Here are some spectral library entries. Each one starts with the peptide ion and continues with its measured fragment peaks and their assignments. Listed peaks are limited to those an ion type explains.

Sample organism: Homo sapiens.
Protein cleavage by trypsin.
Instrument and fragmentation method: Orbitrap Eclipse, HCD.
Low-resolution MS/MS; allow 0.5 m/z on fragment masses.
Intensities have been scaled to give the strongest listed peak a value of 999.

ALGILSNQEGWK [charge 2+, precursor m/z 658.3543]
129.1 188 y1-H2O
147.1 163 y1
157.1 387 a2
185.1 420 b2
242.2 340 b3
327.3 348 a4
355.1 263 b4
390.1 105 y3
440.2 135 a5
481.2 97 y8^2
761.4 254 y6
848.4 782 y7
849.5 202 y7 13C
961.4 999 y8
962.5 443 y8 13C
1131.6 445 y10
1132.5 281 y10 13C
Confidence in the match: 0.99

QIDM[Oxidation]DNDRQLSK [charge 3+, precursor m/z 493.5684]
129.0 497 y1-H2O
147.1 228 y1
214.2 252 a2
216.1 92 y2-H2O
225.1 155 b2-NH3
234.2 261 y2
316.2 117 y5^2
340.2 94 b3-NH3
374.1 92 y6^2
430.8 212 y7^2
475.1 95 y4
487.9 999 parent-H2O^3
561.8 299 y9^2
619.8 539 y10^2
675.8 105 y11^2
975.5 94 y8
Confidence in the match: 0.99

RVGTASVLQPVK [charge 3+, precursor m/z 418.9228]
129.1 604 a1 or y1-H2O
147.1 466 y1
325.2 164 y3-H2O
343.2 999 y3
396.2 199 b4-H2O
414.2 360 b4
471.2 167 y4
485.4 285 b5
572.3 656 b6
573.3 248 b6 13C
584.4 683 y5
585.4 278 y5 13C
671.4 461 b7
672.4 183 b7 13C
683.4 234 y6
Confidence in the match: 0.99

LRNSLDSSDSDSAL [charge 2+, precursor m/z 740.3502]
132.1 368 y1
185.1 127 y2-H2O
203.1 641 y2
290.2 302 y3
387.1 226 y4-H2O
405.2 162 y4
471.3 178 b4
474.2 180 y5-H2O
492.1 163 y5
538.3 214 b10^2
556.3 179 a5
584.3 559 b5
585.4 133 b5 13C
595.8 469 b11^2
639.3 639 b12^2
699.4 961 b6
700.3 325 b6 13C
786.4 512 b7
787.4 204 b7 13C
873.4 466 b8
874.5 131 b8 13C
988.5 999 b9
989.4 355 b9 13C
1075.5 339 b10
1076.5 158 b10 13C
1190.5 740 b11
1191.5 426 b11 13C
1259.5 390 b12-H2O
1277.5 739 b12
1278.6 449 b12 13C
1348.5 458 b13
1349.6 300 b13 13C
Confidence in the match: 0.99

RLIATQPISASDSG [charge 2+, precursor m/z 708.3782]
129.1 139 a1
163.0 120 y2
505.1 135 y6-H2O
523.2 196 y6
555.3 149 b5
683.4 999 b6
684.4 333 b6 13C
733.3 307 y8
734.3 141 y8 13C
893.6 572 b8
894.6 330 b8 13C
980.6 247 b9
981.4 166 b9 13C
1051.6 322 b10
1052.6 150 b10 13C
1138.6 249 b11
Confidence in the match: 0.99